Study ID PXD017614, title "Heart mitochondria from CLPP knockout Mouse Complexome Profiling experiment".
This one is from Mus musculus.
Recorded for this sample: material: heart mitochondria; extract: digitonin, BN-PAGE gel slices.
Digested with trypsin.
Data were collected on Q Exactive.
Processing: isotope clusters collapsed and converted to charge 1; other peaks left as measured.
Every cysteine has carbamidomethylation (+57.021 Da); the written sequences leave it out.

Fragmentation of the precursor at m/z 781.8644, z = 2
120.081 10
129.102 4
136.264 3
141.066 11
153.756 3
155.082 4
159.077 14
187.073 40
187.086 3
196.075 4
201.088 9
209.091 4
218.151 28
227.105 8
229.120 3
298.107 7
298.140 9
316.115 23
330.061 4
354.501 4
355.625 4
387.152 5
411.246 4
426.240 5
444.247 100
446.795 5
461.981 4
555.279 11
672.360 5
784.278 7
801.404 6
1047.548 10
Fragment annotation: 120.081 imm F, 129.102 y1-18, 159.077 a2, 187.073 b2, 201.088 int(EA), 209.091 int(EP-18), 218.151 y2, 227.105 int(EP), 229.120 int(VE), 298.107 b3-18, 298.140 int(PEA), 316.115 b3, 387.152 b4, 426.240 y4-18, 444.247 y4, 555.279 y5-18, 672.360 y6, 801.404 y7, 1047.548 y9
Best candidate: GEEAEFVEVEPEAK, 0.99
Elemental formula: C68H103N15O27
Calculated mass: 1561.7148 Da
Precursor mass error: -0.3 ppm
Explained intensity: 84%
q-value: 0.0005
Protein match: Sorting and assembly machinery component 50 homolog (Samm50, Q8BGH2)